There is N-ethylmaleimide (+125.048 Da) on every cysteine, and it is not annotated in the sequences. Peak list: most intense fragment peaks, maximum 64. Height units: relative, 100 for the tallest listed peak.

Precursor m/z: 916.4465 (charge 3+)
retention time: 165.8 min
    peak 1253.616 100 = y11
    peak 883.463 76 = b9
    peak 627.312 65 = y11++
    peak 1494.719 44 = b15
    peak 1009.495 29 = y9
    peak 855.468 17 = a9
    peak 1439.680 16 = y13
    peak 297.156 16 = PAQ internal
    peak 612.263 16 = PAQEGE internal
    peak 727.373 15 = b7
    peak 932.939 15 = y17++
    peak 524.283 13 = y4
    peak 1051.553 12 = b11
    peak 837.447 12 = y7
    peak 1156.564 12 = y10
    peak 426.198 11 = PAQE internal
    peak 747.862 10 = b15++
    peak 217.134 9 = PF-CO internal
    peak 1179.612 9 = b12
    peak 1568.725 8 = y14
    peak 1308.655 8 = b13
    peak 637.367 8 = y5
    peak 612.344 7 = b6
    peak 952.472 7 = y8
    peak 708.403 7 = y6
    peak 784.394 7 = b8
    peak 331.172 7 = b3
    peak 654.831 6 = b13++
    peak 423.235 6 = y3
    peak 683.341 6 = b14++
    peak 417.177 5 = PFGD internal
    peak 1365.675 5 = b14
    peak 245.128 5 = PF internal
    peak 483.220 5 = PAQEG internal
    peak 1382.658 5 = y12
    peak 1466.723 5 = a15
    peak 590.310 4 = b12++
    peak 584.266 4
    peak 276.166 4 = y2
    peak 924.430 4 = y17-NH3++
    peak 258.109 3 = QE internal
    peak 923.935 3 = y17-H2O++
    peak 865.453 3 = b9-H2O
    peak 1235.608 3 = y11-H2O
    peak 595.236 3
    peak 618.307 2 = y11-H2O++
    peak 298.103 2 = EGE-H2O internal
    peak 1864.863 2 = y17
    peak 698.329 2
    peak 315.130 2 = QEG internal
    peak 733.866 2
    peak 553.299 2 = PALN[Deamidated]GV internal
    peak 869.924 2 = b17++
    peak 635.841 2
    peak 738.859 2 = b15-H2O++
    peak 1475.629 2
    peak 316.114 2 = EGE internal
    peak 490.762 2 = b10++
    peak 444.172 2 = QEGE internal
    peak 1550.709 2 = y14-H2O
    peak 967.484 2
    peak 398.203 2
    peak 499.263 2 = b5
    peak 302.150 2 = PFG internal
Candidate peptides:
1. SSRPALN[Deamidated]GVPAQEGEPFGDEALTFTR, probability 0.99
Calculated monoisotopic mass: 2746.3198 Da | Precursor error: -0.8 ppm | Intensity explained: 97% | Cleavages seen: 21 of 25 | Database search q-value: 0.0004 | Protein: Staphylococcal nuclease domain-containing protein 1 (Tudor-SN, Q9W0S7) | Position in protein: 573-598 | Taxon: Drosophila melanogaster

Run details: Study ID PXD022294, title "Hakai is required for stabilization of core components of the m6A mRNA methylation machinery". The sample was taken from Drosophila melanogaster. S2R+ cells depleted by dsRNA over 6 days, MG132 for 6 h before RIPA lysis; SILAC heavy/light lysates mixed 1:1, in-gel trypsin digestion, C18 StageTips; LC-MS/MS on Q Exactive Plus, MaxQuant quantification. The sample: strain: S2R+; material: cells; genotype: control knockdown (lacZ dsRNA). Cleavage enzyme: trypsin. Data were collected with HCD fragmentation on Q Exactive Plus.